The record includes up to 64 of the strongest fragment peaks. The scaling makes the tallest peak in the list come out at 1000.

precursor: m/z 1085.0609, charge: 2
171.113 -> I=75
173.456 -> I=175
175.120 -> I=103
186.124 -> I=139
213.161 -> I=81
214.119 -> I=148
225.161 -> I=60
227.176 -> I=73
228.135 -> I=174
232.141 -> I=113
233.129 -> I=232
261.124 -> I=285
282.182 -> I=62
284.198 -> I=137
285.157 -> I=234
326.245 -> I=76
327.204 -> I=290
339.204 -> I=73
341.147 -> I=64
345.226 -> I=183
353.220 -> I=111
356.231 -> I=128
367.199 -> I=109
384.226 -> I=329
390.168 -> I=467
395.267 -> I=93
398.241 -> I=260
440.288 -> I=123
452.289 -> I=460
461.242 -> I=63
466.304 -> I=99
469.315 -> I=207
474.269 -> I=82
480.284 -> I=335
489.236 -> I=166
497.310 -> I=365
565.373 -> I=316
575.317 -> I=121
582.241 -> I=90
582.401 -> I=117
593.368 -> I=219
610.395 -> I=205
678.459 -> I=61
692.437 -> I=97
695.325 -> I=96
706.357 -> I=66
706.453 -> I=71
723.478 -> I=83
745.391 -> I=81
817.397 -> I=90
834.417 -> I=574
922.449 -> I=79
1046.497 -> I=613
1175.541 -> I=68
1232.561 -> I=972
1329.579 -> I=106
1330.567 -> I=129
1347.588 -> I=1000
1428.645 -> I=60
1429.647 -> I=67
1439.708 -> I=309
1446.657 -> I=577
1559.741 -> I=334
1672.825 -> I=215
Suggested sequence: LGLNVLLVN[+0.9840]GEPDQMTEIGR
Reliability: 99%
Calculated mass: 2168.1147 Da
Mass error: -3.4 ppm
Explained intensity: 71%
Backbone bonds with an ion: 17 of 19
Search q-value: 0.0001
Protein: N-acetyl sugar amidotransferase (HMPREF0397_1941, D5RFF6)
Location: 83-102
Taxon: Fusobacterium nucleatum
Measured neutral mass: 2168.107 Da
Residues whose order the peaks leave open: L1-G2, P12-D13
What each peak is:
175.12: y1
232.14: y2
345.23: y3
474.27: y4
575.32: y5
706.36: y6
834.42: y7
1046.50: y9
1175.54: y10
1232.56: y11
1347.59: y12
1446.66: y13
1559.74: y14
1672.83: y15
171.11: b2
284.20: b3
398.24: b4
497.31: b5
610.40: b6
723.48: b7
817.40: y7-NH3
1329.58: y12-H2O
1330.57: y12-NH3
1428.65: y13-H2O
480.28: b5-NH3
593.37: b6-NH3
706.45: b7-NH3
469.32: a5
582.40: a6
186.12: internal NV-CO
213.16: internal VL
214.12: internal NV
227.18: internal LL
228.14: internal LN
285.16: internal GLN
326.25: internal VLL
327.20: internal LNV
341.15: internal PDQ
384.23: internal GLNV
440.29: internal LNVL
1429.65: y13-H2O M+1

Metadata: Derived from Fusobacterium nucleatum subsp. nucleatum ATCC 23726. The proteins had been digested by trypsin. Instrument and fragmentation method: Orbitrap Fusion, HCD.